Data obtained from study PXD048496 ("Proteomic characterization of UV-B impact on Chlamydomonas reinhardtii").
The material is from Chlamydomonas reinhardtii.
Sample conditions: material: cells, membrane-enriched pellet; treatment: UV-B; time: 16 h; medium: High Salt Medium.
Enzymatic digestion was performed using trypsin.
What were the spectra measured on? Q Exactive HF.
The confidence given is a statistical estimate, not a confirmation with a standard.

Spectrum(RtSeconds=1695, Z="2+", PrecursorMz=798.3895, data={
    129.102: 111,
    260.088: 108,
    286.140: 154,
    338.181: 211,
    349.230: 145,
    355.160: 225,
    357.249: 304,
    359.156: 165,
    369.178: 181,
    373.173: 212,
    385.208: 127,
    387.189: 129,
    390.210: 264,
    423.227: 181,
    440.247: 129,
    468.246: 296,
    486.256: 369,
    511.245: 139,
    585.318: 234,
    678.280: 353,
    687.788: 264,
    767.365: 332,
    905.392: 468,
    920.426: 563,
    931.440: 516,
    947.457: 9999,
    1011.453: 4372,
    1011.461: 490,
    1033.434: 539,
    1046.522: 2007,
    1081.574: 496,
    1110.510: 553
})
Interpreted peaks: y3 (390.21); y6 (767.37); y8 (1011.45); y9 (1110.51); b3 (286.14); b4 (387.19); b5 (486.26); b6 (585.32); y8-CH4SO (947.46); y9-CH4SO (1046.52); b4-H2O (369.18); b5-H2O (468.25); internal GDTV (373.17)
Call: LGDTVVPM[+15.9949]YVDQSR
ID confidence: high, 90%
Could also be: nothing close
Monoisotopic mass: 1594.7661 Da; Explained intensity: 78%; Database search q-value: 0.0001; Organism: Chlamydomonas reinhardtii; Neutral mass: 1594.764 Da